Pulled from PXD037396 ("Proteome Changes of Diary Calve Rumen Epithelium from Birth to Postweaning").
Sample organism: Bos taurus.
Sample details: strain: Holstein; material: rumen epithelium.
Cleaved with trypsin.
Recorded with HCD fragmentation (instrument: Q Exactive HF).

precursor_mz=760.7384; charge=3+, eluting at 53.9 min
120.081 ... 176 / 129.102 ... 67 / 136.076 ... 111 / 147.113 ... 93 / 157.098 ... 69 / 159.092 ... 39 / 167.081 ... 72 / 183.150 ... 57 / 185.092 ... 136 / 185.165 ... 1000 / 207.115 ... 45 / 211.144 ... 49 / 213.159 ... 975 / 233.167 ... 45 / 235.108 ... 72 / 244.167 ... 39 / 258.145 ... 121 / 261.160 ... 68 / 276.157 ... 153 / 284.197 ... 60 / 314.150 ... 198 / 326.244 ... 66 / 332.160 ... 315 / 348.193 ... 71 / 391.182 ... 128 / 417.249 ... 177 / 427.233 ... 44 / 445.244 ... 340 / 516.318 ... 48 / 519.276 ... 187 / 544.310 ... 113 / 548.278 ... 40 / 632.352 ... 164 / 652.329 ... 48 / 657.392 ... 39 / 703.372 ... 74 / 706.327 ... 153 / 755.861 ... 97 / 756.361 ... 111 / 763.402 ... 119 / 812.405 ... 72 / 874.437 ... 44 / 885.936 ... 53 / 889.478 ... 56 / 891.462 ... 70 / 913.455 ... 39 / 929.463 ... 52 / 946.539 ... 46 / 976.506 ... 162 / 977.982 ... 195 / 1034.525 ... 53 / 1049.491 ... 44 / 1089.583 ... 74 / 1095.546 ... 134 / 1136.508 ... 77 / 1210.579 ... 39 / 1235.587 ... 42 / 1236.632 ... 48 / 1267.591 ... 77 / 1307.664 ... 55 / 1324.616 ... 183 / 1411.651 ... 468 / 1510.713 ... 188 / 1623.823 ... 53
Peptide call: VILPSFLVSGGDGFQMIKDEK
Match confidence: 99%
Chemical formula: C104H166N24O31S | Theoretical neutral mass: 2279.1872 Da | Protein: 5'-nucleotidase (NT5E, Q05927) | Position in protein: 495-515 | Precursor neutral mass: 2279.193 Da
Identified fragments:
120.081 ... 176 Imm-F / 129.102 ... 67 y_1-H2O / 136.076 ... 111 ? / 147.113 ... 93 y_1 / 157.098 ... 69 internal PS-CO / 159.092 ... 39 ? / 167.081 ... 72 internal PS-H2O / 183.150 ... 57 internal LP-CO / 185.092 ... 136 internal PS / 185.165 ... 1000 a_2 / 207.115 ... 45 internal SF-CO / 211.144 ... 49 internal LP / 213.159 ... 975 b_2 / 233.167 ... 45 ? / 235.108 ... 72 internal SF / 244.167 ... 39 ? / 258.145 ... 121 y_2-H2O / 261.160 ... 68 internal FL / 276.157 ... 153 y_2 / 284.197 ... 60 ? / 314.150 ... 198 internal PSF-H2O / 326.244 ... 66 b_3 / 332.160 ... 315 internal PSF / 348.193 ... 71 internal SFL / 391.182 ... 128 y_3 / 417.249 ... 177 ? / 427.233 ... 44 ? / 445.244 ... 340 internal LPSF / 516.318 ... 48 ? / 519.276 ... 187 y_4 / 544.310 ... 113 internal PSFLV / 548.278 ... 40 y_9^2 / 632.352 ... 164 y_5 / 652.329 ... 48 ? / 657.392 ... 39 b_6 / 703.372 ... 74 ? / 706.327 ... 153 y_13^2 / 755.861 ... 97 y_14^2 / 756.361 ... 111 y_14^2 M+1 / 763.402 ... 119 y_6 / 812.405 ... 72 y_15^2 / 874.437 ... 44 y_7-NH3 / 885.936 ... 53 y_16^2 / 889.478 ... 56 ? / 891.462 ... 70 y_7 / 913.455 ... 39 ? / 929.463 ... 52 y_17^2 / 946.539 ... 46 ? / 976.506 ... 162 ? / 977.982 ... 195 y_18^2 / 1034.525 ... 53 y_19^2 / 1049.491 ... 44 ? / 1089.583 ... 74 ? / 1095.546 ... 134 y_9 / 1136.508 ... 77 ? / 1210.579 ... 39 y_10 / 1235.587 ... 42 ? / 1236.632 ... 48 ? / 1267.591 ... 77 y_11 / 1307.664 ... 55 ? / 1324.616 ... 183 y_12 / 1411.651 ... 468 y_13 / 1510.713 ... 188 y_14 / 1623.823 ... 53 y_15